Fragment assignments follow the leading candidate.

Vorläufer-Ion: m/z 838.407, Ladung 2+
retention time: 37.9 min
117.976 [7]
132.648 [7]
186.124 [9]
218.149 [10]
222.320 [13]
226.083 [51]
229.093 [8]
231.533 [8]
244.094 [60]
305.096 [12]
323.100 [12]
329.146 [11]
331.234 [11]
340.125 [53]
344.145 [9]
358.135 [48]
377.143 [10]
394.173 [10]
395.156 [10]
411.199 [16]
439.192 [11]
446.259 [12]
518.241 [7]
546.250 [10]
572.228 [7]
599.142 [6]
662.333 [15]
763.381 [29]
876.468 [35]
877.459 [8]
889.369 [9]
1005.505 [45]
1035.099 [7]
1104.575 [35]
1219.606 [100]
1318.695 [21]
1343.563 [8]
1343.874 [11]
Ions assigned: {"218.149": "y2+ +AK", "331.234": "y3+ +L", "446.259": "y4+ +D", "662.333": "y6+ +SE", "763.381": "y7+ +T", "876.468": "y8+ +L", "1005.505": "y9+ +E", "1104.575": "y10+ +V", "1219.606": "y11+ +D", "244.094": "b2+ +EN", "358.135": "b3+ +N", "572.228": "b5+ +VD", "226.083": "b2-H2O+", "340.125": "b3-H2O+", "439.192": "b4-H2O+", "229.093": "int(NN)", "329.146": "int(NVD)", "344.145": "int(DVE)"}
Peptide candidates:
* ENNVDVELTSEDLAK (99%)
Monoisotopic mass: 1674.7948 Da; Intensity explained: 73%; Bonds covered: 11 of 14; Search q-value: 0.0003

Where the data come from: In terms of species, the sample is from Sordaria macrospora. Conditions of this sample: genotype: wild type; medium: SWG medium. Protein digestion was performed with trypsin. These are HCD spectra acquired on Q Exactive HF.